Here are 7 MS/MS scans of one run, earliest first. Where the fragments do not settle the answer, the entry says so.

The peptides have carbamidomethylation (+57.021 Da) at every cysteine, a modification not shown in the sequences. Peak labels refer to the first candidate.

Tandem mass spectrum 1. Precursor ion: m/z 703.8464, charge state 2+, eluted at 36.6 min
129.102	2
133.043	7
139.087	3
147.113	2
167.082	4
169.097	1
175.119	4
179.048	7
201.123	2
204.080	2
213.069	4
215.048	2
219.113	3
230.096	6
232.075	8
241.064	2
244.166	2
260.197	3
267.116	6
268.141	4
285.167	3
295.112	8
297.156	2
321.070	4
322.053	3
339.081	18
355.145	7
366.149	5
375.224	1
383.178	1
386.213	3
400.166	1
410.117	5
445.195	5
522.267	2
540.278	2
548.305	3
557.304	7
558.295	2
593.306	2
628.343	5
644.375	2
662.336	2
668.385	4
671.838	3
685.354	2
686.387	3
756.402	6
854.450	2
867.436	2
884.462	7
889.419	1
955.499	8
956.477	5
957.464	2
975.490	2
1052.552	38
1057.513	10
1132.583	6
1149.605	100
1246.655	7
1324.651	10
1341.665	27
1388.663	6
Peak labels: y1 = 175.119, y5 = 557.304, y6 = 628.343, y7 = 756.402, y8 = 884.462, y9 = 955.499, y10 = 1052.552, y11 = 1149.605, y12 = 1246.655, b3 = 355.145, y5-NH3 = 540.278, y8-NH3 = 867.436, y11-NH3 = 1132.583, a1 = 133.043, a2 = 230.096, internal PA = 169.097, internal PAQ = 297.156, internal PPAQQ = 522.267, internal PPAQQA = 593.306
Best candidate: CPPPAQQAPVGER [0.99]
PTMs: only the fixed ones
Precursor mass error: +0.7 ppm
Neutral mass: 1405.678 Da
Order taken from the database: P9-E12

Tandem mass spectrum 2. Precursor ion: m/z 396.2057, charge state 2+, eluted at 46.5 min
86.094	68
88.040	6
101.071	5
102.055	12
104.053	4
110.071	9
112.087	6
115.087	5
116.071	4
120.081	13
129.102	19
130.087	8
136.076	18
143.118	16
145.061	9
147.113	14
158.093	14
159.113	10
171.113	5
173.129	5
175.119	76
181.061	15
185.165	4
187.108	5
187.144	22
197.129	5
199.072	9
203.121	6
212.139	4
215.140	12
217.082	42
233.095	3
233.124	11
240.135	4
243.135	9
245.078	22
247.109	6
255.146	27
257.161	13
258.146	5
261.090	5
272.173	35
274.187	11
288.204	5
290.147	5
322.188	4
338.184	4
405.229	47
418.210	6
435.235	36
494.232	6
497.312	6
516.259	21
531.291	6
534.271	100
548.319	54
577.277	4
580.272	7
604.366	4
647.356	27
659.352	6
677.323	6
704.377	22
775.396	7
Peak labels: y1 = 175.119, y2 = 274.187, y3 = 405.229, y4 = 534.271, y5 = 647.356, y6 = 704.377, b2 = 145.061, b3 = 258.146, y1-NH3 = 158.093, y2-NH3 = 257.161, y4-H2O = 516.259, b3-H2O = 240.135, internal GL-CO = 143.118, internal GL = 171.113, internal LE-CO = 215.140, internal EM-CO = 233.095, internal LE = 243.135, internal EM = 261.090, immonium E = 102.055, immonium M = 104.053, immonium R-NH3 = 112.087
Best candidate: SGLEMVR [0.90]
PTMs: none
Precursor mass error: -4.9 ppm
Neutral mass: 790.397 Da
Order taken from the database: none

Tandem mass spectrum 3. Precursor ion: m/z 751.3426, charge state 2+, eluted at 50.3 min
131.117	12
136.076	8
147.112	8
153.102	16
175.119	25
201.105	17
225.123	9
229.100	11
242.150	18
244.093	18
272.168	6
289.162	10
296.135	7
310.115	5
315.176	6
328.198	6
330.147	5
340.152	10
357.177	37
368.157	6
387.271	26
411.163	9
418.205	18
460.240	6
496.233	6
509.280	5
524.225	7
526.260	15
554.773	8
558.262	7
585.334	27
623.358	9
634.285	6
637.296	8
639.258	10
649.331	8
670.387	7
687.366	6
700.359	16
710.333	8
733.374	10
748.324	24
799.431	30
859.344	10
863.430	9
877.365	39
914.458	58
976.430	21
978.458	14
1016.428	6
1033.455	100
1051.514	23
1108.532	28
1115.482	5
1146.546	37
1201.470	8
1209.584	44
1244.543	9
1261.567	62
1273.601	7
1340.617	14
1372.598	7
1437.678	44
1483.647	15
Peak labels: y1 = 175.119, y3 = 387.271, y5 = 649.331, y7 = 863.430, y8 = 978.458, y9^2 = 558.262, y11 = 1273.601, y11^2 = 637.296, b2 = 229.100, b3 = 330.147, b5 = 524.225, b6 = 639.258, y5-CH4SO = 585.334, y6-CH4SO = 700.359, y7-CH4SO = 799.431, y8-CH4SO = 914.458, y9-CH4SO = 1051.514, y9-CH4SO^2 = 526.260, y10-CH4SO = 1108.532, y11-CH4SO = 1209.584, y12-CH4SO = 1340.617, a2 = 201.105, a5 = 496.233
Best candidate: PMTGHDVDM(ox)DLVR [0.90]
PTMs: oxidation on M9
Precursor mass error: +0.4 ppm
Neutral mass: 1500.671 Da
Order taken from the database: P1-M2, V7-D8, M9-D10, L11-V12

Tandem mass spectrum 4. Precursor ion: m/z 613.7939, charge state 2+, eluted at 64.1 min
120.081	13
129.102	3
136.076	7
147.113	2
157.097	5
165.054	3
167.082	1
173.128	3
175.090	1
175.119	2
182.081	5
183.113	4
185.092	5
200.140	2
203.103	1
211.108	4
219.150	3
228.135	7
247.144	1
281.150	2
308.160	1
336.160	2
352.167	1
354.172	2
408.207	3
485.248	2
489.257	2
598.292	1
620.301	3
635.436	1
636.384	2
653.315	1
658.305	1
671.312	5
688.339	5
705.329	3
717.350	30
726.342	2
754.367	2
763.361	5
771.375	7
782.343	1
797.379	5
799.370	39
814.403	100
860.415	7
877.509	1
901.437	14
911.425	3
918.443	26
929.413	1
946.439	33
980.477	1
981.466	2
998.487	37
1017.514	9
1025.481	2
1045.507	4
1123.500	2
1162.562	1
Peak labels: y1 = 182.081, y2 = 281.150, b4 = 485.248, b6 = 671.312, b6^2 = 336.160, b7 = 799.370, b8 = 946.439, b9 = 1045.507, b7-NH3 = 782.343, b8-NH3 = 929.413, a7 = 771.375, a8 = 918.443, a9 = 1017.514, immonium F = 120.081, immonium Y = 136.076
Best candidate: DRVNEGQFVY [0.99]
PTMs: none
Precursor mass error: +0.4 ppm
Neutral mass: 1225.573 Da
Order taken from the database: D1-N4, E5-G6

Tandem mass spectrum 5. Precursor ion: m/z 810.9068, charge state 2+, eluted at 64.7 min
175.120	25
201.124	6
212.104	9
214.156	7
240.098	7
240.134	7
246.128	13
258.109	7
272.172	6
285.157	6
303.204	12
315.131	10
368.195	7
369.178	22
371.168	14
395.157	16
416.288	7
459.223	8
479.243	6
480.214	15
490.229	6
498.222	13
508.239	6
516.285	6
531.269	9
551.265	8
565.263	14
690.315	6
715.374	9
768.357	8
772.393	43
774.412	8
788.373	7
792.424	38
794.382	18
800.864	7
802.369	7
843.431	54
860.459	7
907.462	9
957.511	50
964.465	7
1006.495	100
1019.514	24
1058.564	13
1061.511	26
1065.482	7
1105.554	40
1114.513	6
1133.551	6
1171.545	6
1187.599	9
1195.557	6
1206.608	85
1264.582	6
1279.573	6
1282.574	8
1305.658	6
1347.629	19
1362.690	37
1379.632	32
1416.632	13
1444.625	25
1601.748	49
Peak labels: y1 = 175.120, y6 = 715.374, y7 = 772.393, y8 = 843.431, y9 = 1006.495, y10 = 1105.554, y11 = 1206.608, y12 = 1305.658, y13 = 1362.690, b2 = 258.109, b3 = 315.131, b2-H2O = 240.098, b5-NH3 = 498.222, internal VT = 201.124, internal PN = 212.104
Best candidate: QEGVTVYAGPNLSER isolated at M+1 [0.99]
PTMs: none
Neutral mass: 1619.799 Da (M+1 peak)
Order taken from the database: Q1-E2, P10-E14

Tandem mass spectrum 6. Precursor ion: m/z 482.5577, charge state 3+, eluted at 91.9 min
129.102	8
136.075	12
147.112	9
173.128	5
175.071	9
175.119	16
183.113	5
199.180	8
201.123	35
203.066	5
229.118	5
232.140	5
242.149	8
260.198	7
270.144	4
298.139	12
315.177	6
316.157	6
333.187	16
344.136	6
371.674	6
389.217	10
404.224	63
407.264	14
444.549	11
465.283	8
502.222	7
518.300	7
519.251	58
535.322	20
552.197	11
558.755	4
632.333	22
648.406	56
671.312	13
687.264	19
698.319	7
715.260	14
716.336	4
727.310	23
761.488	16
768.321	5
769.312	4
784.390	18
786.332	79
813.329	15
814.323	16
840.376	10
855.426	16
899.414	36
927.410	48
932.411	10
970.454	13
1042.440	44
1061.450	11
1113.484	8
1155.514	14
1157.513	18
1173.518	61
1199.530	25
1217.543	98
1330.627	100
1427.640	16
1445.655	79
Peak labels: y1 = 175.119, y2 = 232.140, y3 = 333.187, y4 = 404.224, y5 = 519.251, y6 = 632.333, y9 = 1061.450, y11 = 1217.543, y12 = 1330.627, b2 = 229.118, b5 = 552.197, b6 = 715.260, b7 = 814.323, b8 = 927.410, b9 = 1042.440, b10 = 1113.484, y3-H2O = 315.177, y3-NH3 = 316.157, y5-NH3 = 502.222, y11-H2O = 1199.530, a2 = 201.123, a6 = 687.264, a7 = 786.332, a8 = 899.414, precursor = 1445.655, immonium Y = 136.075
Best candidate: DLGVEYVIDATGR, carrying a calcium ion in place of two protons (+37.947 Da) at an undetermined site [0.90]
Neutral mass: 1444.651 Da

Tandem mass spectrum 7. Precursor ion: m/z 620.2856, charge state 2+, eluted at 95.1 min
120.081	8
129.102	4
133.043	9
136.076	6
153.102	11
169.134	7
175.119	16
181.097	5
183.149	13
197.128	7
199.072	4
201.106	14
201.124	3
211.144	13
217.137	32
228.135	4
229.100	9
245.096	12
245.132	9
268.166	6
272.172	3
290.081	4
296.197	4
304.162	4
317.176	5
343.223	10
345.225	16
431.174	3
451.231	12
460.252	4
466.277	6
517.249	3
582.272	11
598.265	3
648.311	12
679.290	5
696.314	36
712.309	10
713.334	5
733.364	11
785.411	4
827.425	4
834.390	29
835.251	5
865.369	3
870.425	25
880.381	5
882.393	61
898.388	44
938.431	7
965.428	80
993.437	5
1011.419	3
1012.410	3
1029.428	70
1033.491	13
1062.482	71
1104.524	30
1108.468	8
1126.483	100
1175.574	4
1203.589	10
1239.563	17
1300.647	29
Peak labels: y1 = 175.119, y2 = 304.162, y3 = 451.231, y4 = 582.272, y5 = 696.314, y6 = 882.393, y7 = 1029.428, y8 = 1126.483, b2 = 211.144, y5-NH3 = 679.290, y6-NH3 = 865.369, y7-CH4SO = 965.428, y7-H2O = 1011.419, y7-NH3 = 1012.410, y8-CH4SO = 1062.482, y8-H2O = 1108.468, a2 = 183.149, precursor = 1239.563, internal PM(ox)W = 431.174, immonium F = 120.081
Best candidate: LPM(ox)WNMFER [0.50]; alternatively LPMW(ox)NMFER [0.25]; alternatively something else [0.25]
These differ only in where the modification sits.
Neutral mass: 1238.557 Da

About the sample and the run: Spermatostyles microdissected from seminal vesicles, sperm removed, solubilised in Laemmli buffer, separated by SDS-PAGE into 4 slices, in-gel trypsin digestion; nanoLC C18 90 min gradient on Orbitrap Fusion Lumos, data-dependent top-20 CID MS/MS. Sample conditions: organism: Cuerna striata; material: spermatostyles (pooled from several males); extract: SDS-PAGE gel slice, in-gel tryptic digest; fraction: gel slice 2. Proteins were cut into peptides with trypsin. Instrument of acquisition: Orbitrap Fusion Lumos.